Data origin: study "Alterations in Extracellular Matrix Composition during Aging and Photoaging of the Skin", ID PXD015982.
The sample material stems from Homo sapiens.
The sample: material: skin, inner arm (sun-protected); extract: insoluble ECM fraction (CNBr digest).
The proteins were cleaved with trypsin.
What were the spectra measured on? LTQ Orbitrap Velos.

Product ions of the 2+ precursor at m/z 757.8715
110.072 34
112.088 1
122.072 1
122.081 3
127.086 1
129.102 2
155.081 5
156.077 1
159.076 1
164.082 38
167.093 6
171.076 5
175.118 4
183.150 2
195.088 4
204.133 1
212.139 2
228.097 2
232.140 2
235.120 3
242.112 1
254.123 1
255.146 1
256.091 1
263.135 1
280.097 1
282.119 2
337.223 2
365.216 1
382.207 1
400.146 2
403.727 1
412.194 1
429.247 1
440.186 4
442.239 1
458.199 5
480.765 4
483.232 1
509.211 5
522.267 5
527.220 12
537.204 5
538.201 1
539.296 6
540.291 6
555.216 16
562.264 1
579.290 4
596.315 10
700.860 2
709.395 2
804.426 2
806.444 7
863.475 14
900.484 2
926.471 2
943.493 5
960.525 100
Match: DGTSGHPGPIGPP[+15.9949]GPR, probability 70%
Identified fragments: 110.072 -> immonium H, 112.088 -> immonium R-NH3, 127.086 -> int(PG-CO), 155.081 -> int(PG), 159.076 -> int(GT), 167.093 -> int(GH-CO), 171.076 -> int(P[+15.9949]G), 175.118 -> y1, 195.088 -> int(GH), 235.120 -> int(HP), 255.146 -> y2-NH3, 256.091 -> b3-H2O, 282.119 -> int(SGH), 365.216 -> int(PGPI), 400.146 -> b5-H2O, 403.727 -> y8^2+, 442.239 -> y4, 480.765 -> y10^2+, 522.267 -> y5-NH3, 527.220 -> a6, 537.204 -> b6-H2O, 539.296 -> y5, 555.216 -> b6, 579.290 -> y6-NH3, 596.315 -> y6, 709.395 -> y7, 806.444 -> y8, 863.475 -> y9, 943.493 -> y10-NH3, 960.525 -> y10